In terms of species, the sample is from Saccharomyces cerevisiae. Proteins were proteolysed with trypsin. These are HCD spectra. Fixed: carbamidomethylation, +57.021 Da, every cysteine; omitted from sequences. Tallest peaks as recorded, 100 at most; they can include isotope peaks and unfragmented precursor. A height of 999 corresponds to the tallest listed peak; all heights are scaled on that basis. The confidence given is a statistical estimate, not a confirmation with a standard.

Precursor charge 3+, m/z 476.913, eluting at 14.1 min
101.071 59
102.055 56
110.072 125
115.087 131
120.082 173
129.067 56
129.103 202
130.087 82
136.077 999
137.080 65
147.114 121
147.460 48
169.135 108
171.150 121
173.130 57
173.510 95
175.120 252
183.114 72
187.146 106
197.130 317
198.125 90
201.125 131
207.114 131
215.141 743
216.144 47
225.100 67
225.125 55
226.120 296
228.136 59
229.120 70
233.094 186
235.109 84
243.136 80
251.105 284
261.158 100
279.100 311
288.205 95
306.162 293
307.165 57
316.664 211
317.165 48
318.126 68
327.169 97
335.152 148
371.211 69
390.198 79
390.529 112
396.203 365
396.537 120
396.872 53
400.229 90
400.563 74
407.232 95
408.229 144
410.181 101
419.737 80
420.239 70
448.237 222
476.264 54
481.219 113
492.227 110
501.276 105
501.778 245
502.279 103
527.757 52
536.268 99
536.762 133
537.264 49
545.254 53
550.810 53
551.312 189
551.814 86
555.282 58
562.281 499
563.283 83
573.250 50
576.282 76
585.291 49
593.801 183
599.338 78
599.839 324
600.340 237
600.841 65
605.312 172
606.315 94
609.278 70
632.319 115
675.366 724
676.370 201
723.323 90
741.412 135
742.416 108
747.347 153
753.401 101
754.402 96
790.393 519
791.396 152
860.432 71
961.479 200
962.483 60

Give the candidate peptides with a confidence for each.
ELPQTLDSHFNK
Posterior probability: 99%

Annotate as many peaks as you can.
y1 +K 147.114
y2 +N 261.158
y3 +F 408.229
y5 +SH 632.319
y5^2+ 316.664
y6 +D 747.347
y7 +L 860.432
y8 +T 961.479
y10^2+ +PQ 593.801
y10^3+ 396.203
b2 +EL 243.136
y1-18 129.103
y1-17 130.087
y9-18^2+ 536.268
y9-17^2+ 536.762
y10-17^2+ 585.291
b2-18 225.125
b10-17^2+ 576.282
a1 102.055
a2 215.141
int(PQT) 327.169
int(PQTLD) 555.282
imm Q 101.071
imm H 110.072
imm F 120.082
a2 M+1 216.144
y5^2+ M+1 317.165
y10^3+ M+1 396.537
y10^3+ M+2 396.872
y9-17^2+ M+1 537.264
y8 M+1 962.483